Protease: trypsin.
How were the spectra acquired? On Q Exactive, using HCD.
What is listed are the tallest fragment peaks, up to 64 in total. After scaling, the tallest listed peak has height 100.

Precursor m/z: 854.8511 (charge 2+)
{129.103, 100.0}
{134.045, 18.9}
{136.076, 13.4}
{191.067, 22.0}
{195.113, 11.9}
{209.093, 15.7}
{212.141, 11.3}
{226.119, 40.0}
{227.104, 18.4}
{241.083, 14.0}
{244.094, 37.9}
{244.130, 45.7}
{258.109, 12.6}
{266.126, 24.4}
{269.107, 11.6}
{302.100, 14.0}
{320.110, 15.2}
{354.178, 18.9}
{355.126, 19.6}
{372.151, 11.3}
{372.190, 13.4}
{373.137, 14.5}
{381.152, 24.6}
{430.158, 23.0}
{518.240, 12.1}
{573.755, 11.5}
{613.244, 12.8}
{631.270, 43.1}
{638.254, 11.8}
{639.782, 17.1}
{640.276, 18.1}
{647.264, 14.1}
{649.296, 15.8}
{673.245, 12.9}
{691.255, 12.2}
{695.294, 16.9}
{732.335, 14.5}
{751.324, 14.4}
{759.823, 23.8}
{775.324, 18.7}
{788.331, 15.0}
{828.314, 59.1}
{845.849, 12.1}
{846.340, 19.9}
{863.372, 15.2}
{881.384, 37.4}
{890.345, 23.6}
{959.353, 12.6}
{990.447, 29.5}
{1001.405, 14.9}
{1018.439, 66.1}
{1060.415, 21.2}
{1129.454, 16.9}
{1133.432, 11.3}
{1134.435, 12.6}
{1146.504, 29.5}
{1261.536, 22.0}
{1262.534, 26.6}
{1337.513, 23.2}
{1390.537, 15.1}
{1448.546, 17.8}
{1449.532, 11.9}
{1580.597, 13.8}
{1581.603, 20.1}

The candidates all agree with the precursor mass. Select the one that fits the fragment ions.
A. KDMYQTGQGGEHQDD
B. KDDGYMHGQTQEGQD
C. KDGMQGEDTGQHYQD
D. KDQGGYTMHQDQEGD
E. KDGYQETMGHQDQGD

D: KDQGGYTMHQDQEGD. A count of matched b and y ions gives 4 for A, 7 for B, 4 for C, 20 for D and 6 for E.

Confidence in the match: 99%
Peak identities: [(134.045, "y1"), (136.076, "Y immonium"), (191.067, "y2"), (226.119, "b2-H2O"), (227.104, "b2-NH3"), (244.094, "int(DQ)"), (244.130, "b2"), (258.109, "int(QE)"), (266.126, "int(HQ)"), (269.107, "int(MH)"), (302.100, "y3-H2O"), (320.110, "y3"), (354.178, "b3-H2O"), (355.126, "int(DQE-H2O)"), (372.151, "int(QDQ)"), (372.190, "b3"), (373.137, "int(DQE)"), (381.152, "int(HQD)"), (430.158, "y4-H2O"), (573.755, "b10(2+)"), (631.270, "b11(2+)"), (649.296, "b6"), (673.245, "y6-H2O"), (691.255, "y6"), (695.294, "b12(2+)"), (732.335, "b7-H2O"), (759.823, "b13(2+)"), (788.331, "b14(2+)"), (828.314, "y7"), (845.849, "precursor-H2O(2+)"), (846.340, "precursor-NH3(2+)"), (863.372, "b8-H2O"), (881.384, "b8"), (959.353, "y8"), (990.447, "a9"), (1018.439, "b9"), (1146.504, "b10"), (1261.536, "b11"), (1262.534, "b11 iso1"), (1337.513, "y12"), (1448.546, "y13-NH3"), (1580.597, "y14"), (1581.603, "y14 iso1")]